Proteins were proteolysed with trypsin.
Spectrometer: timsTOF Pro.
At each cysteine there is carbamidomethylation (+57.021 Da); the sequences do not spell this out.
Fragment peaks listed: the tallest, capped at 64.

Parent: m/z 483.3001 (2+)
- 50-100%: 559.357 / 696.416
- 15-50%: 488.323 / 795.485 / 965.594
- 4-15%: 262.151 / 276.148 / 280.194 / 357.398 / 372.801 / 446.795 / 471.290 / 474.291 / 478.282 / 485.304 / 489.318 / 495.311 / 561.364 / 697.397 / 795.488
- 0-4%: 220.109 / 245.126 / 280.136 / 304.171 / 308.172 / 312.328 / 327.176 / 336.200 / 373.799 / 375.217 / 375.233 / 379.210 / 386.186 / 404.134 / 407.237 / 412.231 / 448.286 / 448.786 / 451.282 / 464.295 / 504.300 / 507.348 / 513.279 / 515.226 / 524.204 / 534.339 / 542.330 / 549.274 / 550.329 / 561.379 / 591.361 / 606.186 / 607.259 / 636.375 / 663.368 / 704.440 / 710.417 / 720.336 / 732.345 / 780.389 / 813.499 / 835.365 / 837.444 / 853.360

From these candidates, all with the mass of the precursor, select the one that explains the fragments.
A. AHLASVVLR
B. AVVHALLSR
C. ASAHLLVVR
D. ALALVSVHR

Option B.

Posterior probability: 99%
Explained peaks: 245.126 y2-NH3, 262.151 y2, 308.172 internal VHA, 336.200 internal VVH, 375.233 y3, 407.237 b4, 471.290 y4-NH3, 474.291 p-H2O(2+), 478.282 b5, 488.323 y4, 542.330 y5-NH3, 559.357 y5, 591.361 b6, 696.416 y6, 704.440 b7, 795.485 y7, 965.594 p